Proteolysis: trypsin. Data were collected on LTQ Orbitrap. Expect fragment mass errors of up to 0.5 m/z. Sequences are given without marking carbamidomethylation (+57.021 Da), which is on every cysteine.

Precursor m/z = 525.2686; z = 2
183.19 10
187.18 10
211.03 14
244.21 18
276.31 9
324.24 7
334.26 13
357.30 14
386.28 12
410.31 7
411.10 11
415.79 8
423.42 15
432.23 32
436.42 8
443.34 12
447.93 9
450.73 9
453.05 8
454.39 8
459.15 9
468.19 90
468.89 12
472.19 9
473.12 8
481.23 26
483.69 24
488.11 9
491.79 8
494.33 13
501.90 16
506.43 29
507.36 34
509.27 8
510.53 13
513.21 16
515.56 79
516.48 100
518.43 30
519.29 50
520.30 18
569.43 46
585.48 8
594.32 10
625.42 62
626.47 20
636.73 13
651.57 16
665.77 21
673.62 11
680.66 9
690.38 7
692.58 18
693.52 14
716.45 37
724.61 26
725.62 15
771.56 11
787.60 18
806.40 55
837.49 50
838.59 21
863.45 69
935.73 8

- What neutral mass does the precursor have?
  M = (m/z − 1.00728) × 2 = 1048.523 Da.

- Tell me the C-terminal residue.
  Lysine, K.

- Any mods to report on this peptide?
  Negative.

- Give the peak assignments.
  m/z 244.21: y2
m/z 357.30: y3
m/z 472.19: y4
m/z 569.43: y5
m/z 716.45: y6
m/z 863.45: y7
m/z 432.23: y7²⁺
m/z 187.18: b2
m/z 334.26: b3
m/z 481.23: b4
m/z 806.40: b7
m/z 516.48: prec-H2O²⁺

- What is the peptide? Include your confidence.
  GEFFPDIPK
Confidence in the match: 0.99